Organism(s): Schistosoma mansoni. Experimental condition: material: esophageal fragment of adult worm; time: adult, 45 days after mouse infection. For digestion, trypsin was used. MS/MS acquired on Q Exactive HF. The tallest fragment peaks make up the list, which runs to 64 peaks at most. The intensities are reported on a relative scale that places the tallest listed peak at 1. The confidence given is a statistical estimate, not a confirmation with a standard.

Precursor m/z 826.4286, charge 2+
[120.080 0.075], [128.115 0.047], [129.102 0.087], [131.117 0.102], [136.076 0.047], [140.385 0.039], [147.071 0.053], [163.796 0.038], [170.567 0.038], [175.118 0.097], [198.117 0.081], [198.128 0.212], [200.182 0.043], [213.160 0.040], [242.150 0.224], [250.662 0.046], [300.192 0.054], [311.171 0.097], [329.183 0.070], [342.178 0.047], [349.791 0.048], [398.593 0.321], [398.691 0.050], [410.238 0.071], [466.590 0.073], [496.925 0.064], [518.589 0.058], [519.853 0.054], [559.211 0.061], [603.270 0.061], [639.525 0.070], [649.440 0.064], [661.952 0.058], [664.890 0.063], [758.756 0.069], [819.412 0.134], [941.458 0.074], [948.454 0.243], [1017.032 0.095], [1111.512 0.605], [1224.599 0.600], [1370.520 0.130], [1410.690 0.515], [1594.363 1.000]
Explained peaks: 175.118 = y1 | 819.412 = y7 | 948.454 = y8 | 1111.512 = y9 | 1224.599 = y10 | 1410.690 = y12 | 242.150 = b2 | 329.183 = b3 | 311.171 = b3-H2O | 410.238 = b4-H2O | 213.160 = internal VL | 300.192 = internal SVL | 342.178 = internal NVQ | 136.076 = Y immonium
Shortlist:
* LQSVLYENVQATMR: high
Modifications: none
Chemical formula: C71H118N20O23S
Mass error: +1.6 ppm
Share of listed intensity explained: 46%